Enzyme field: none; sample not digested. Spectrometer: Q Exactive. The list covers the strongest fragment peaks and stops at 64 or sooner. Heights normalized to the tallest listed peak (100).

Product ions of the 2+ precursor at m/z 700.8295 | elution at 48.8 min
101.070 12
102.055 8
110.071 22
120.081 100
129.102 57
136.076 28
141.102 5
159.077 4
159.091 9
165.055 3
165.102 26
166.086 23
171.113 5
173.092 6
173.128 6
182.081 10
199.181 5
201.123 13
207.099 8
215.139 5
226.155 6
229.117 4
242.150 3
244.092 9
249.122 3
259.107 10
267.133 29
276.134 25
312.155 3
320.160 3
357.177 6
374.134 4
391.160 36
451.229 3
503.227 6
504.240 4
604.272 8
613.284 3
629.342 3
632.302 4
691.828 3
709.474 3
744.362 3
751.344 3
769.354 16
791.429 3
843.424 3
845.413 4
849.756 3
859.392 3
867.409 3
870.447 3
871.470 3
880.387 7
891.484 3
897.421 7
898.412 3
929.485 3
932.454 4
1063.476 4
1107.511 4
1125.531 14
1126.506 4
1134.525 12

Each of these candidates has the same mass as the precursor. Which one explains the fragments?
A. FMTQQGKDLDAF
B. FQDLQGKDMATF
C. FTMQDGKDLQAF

B fits best.

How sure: secure
Fragment ions:
166.086	y1
267.133	y2
769.354	y7
897.421	y8
1125.531	y10
276.134	b2
391.160	b3
504.240	b4
632.302	b5
932.454	b8
1063.476	b9
1134.525	b10
249.122	y2-H2O
320.160	y3-H2O
751.344	y7-H2O
880.387	y8-NH3
1107.511	y10-H2O
259.107	b2-NH3
374.134	b3-NH3
691.828	p-H2O++
173.092	AT internal
201.123	DL-CO internal
229.117	DL internal
242.150	LQ internal
244.092	QD internal
357.177	QDL internal
101.070	immonium Q
120.081	immonium F